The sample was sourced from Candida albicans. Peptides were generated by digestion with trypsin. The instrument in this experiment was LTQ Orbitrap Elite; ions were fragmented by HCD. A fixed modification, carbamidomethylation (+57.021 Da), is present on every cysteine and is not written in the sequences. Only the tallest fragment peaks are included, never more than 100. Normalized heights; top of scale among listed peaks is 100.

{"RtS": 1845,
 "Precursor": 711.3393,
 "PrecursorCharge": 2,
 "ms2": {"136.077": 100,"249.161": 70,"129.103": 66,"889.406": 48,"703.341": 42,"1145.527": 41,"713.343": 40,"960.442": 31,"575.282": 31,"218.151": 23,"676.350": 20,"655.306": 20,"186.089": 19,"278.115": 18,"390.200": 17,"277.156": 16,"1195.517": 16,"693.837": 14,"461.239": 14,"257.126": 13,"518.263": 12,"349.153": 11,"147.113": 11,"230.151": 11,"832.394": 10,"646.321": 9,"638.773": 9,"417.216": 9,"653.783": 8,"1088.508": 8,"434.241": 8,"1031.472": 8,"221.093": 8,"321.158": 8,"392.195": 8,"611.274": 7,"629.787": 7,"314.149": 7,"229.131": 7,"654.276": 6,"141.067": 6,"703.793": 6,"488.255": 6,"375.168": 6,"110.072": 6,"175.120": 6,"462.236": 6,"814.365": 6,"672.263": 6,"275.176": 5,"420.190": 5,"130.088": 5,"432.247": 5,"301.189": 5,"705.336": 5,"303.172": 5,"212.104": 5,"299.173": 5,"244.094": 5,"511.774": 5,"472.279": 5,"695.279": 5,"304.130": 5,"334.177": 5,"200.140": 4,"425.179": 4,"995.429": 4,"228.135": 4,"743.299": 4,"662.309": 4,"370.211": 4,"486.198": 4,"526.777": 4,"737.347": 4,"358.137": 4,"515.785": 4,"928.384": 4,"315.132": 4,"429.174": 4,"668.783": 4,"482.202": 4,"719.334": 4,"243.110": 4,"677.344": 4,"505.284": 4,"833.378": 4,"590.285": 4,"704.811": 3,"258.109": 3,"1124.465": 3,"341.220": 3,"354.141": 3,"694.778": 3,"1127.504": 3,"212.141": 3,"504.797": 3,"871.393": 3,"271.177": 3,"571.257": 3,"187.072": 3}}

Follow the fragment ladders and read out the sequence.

Precursor m/z 711.3393 at 2+ works out to 1420.664 Da neutral mass.

y series, reading in from the C-terminus, initial value water plus a proton (19.018):
y1 147.113: +128.095 = K
y2 218.151: +71.038 = A
y4 390.200: +172.049 = maybe D + G; order not shown
y5 461.239: +71.039 = A
y6 518.263: +57.024 = G
y7 575.282: +57.019 = G
y8 646.321: +71.039 = A
y9 703.341: +57.020 = G
y10 832.394: +129.053 = E
y11 889.406: +57.012 = G
y12 960.442: +71.036 = A
y13 1031.472: +71.030 = A
y14 1088.508: +57.036 = G
y15 1145.527: +57.019 = G
Spacing between the final y ion and MH+: 276.14 = maybe L/I + Y; order not shown

b ions read from the N-terminal end; the starting point is a proton (1.007):
b2 277.156: +276.149 = maybe L/I + Y; order not shown
b3 334.177: +57.021 = G
b 462.236: +128.059 = maybe Q, or A + G; order not shown
b 719.334: +257.098 = maybe A + W, or C(+57.02) + P, or E + Q; order not shown

Putting the steps together: [gap 276.149]GGAAGEGAGGA[gap 172.049]AK. This is not a full sequence.

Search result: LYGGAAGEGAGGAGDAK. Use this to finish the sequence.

LY weighs 276.147, for the gap of 276.149.
GD weighs 172.048, for the gap of 172.049.
The whole peptide comes to 1420.658 Da, against 1420.664 measured.

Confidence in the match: very high, 99%
Ion assignments: 147.113 [y1] | 218.151 [y2] | 390.200 [y4] | 461.239 [y5] | 518.263 [y6] | 575.282 [y7] | 646.321 [y8] | 703.341 [y9] | 832.394 [y10] | 889.406 [y11] | 960.442 [y12] | 1031.472 [y13] | 1088.508 [y14] | 1145.527 [y15] | 277.156 [b2] | 334.177 [b3] | 462.236 [b5] | 719.334 [b8] | 129.103 [y1-H2O] | 130.088 [y1-NH3] | 200.140 [y2-H2O] | 814.365 [y10-H2O] | 871.393 [y11-H2O] | 1127.504 [y15-H2O] | 249.161 [a2] | 434.241 [a5] | 186.089 [int. GGA] | 187.072 [int. GE] | 221.093 [int. YG] | 243.110 [int. GAGG] | 244.094 [int. GEG] | 257.126 [int. GGAA] | 258.109 [int. AGE] | 278.115 [int. YGG] | 315.132 [int. AGEG] | 349.153 [int. YGGA] | 136.077 [immonium Y]